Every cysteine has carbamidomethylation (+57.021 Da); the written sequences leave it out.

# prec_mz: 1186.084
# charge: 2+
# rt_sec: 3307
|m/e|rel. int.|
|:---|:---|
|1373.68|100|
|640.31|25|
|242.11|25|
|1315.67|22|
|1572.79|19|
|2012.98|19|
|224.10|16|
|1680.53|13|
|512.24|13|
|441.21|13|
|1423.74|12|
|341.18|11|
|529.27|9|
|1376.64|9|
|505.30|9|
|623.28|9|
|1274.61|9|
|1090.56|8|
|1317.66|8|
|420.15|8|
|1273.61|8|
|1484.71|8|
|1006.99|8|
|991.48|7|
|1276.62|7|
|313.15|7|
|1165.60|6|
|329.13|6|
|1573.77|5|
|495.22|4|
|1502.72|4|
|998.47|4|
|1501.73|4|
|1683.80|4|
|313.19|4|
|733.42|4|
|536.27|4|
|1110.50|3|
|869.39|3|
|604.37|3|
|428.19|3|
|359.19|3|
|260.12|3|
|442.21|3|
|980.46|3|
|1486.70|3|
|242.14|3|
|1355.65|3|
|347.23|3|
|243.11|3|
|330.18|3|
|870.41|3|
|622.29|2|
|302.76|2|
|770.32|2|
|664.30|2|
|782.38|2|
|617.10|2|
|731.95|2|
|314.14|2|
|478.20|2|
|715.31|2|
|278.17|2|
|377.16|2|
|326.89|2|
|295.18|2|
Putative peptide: ASTVPTNQAQPGEVEEEVSATVK
Posterior probability: 0.99
Other contenders: none
Modifications: none
Backbone bonds with an ion: 12 of 22
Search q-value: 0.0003
Protein match: Distal membrane arm assembly component 2 (Dmac2, Q9VPC1)
Species: Drosophila melanogaster
Order not shown by the fragments: A1-T3, P5-Q8, G12-E13, S19-A20, T21-K23
Identified fragments: b3-18 242.11 | NQ internal 243.11 | b3 260.12 | PTN internal 313.15 | NQA internal 314.14 | b4-18 341.18 | y3 347.23 | b4 359.19 | PTNQ internal 441.21 | NQAQ internal 442.21 | y5 505.30 | PTNQA internal 512.24 | y6 604.37 | PTNQAQ internal 640.31 | y7 733.42 | b8-17 782.38 | b9 870.41 | b10-18 980.46 | y9 991.48 | b10 998.47 | y19(2+) 1006.99 | y10 1090.56 | y12 1276.62 | y13-18 1355.65 | y13 1373.68 | y14-17 1484.71 | y14 1501.73 | y14 iso1 1502.72 | y15 1572.79 | y16-17 1683.80 | y19 2012.98

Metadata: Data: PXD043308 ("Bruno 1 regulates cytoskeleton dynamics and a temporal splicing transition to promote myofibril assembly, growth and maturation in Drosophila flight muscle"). The sample analysed here came from Drosophila melanogaster. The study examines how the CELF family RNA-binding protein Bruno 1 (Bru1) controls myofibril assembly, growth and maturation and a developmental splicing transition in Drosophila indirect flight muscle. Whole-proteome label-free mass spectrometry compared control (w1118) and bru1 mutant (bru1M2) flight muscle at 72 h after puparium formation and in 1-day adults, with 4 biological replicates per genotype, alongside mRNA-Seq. Conditions of this sample: material: flight muscle. Protease used: trypsin. The instrument was Q Exactive HF, and the fragmentation method was HCD.